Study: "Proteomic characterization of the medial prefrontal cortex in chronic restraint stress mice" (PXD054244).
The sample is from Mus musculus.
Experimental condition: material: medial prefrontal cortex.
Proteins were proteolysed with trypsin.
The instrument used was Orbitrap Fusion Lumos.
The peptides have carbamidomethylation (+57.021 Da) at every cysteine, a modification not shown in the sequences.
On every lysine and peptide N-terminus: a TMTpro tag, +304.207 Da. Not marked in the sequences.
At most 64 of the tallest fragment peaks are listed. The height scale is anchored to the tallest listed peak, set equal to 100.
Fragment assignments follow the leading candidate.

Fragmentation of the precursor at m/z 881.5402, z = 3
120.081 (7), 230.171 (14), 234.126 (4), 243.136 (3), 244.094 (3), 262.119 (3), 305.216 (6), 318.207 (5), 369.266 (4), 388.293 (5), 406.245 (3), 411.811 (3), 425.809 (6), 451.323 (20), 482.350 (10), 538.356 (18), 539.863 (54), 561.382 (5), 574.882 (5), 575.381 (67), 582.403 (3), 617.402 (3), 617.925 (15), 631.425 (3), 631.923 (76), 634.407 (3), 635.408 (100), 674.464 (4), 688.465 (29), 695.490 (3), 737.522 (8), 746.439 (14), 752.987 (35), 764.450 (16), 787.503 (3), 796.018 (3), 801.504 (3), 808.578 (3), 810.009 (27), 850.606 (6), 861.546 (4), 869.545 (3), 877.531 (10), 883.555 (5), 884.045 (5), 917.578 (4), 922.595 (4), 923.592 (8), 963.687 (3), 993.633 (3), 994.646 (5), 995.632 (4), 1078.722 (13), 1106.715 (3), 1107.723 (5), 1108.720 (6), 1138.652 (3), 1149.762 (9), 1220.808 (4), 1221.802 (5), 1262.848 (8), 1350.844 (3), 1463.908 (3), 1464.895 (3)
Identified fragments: y1 (451.323) | y2 (538.356) | y3 (635.408) | y3(2+) (318.207) | y4 (764.450) | y5 (877.531) | y7 (1138.652) | b1 (737.522) | b1(2+) (369.266) | b2 (850.606) | b2(2+) (425.809) | b3 (963.687) | b3(2+) (482.350) | b4 (1078.722) | b4(2+) (539.863) | b5 (1149.762) | b5(2+) (575.381) | b6 (1262.848) | b6(2+) (631.923) | b7(2+) (688.465) | b8(2+) (752.987) | b9(2+) (810.009) | b10(2+) (883.555) | y3-18 (617.402) | y4-18 (746.439) | b9-17(2+) (801.504) | internal NF-28 (234.126) | internal IE (243.136) | internal EN (244.094) | internal NF (262.119) | immonium F (120.081) | tag ion (305.216)
Putative peptide: KLIDALIENFLEPSK (confidence 99%)
PTMs: only the fixed ones; Explained intensity: 79%; Bonds covered: 14 of 14; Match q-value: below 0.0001; Protein match: Glucose 1,6-bisphosphate synthase (Pgm2l1, Q8CAA7); Protein positions: 599-613; Species: Mus musculus; Precursor neutral mass: 2641.599 Da